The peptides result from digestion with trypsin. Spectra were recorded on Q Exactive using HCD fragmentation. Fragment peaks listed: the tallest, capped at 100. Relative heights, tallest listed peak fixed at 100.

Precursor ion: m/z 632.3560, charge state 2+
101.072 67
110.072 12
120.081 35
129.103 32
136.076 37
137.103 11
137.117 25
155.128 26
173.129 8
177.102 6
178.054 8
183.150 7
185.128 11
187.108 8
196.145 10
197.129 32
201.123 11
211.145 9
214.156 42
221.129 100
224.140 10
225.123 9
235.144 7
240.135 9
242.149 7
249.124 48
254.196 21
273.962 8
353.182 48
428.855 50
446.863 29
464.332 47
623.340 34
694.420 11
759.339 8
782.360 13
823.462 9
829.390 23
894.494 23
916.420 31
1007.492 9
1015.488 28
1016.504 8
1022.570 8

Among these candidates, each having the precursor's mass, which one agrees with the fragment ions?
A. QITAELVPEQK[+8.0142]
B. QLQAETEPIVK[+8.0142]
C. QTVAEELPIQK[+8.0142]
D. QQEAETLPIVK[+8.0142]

Candidate B: QLQAETEPIVK[+8.0142]. b and y ion matches: 3 for A, 8 for B, 1 for C and 3 for D.

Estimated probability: 99%
Peak labels: {"y1 +K[+8.0142]": 155.13, "y2 +V": 254.20, "y4 +PI": 464.33, "y6 +TE": 694.42, "y7 +E": 823.46, "y8 +A": 894.49, "y9 +Q": 1022.57, "b2 +QL": 242.15, "y1-H2O": 137.12, "b2-H2O": 224.14, "b2-NH3": 225.12, "b3-NH3": 353.18, "b7-H2O": 782.36, "a1": 101.07, "a2": 214.16, "parent-H2O++": 623.34}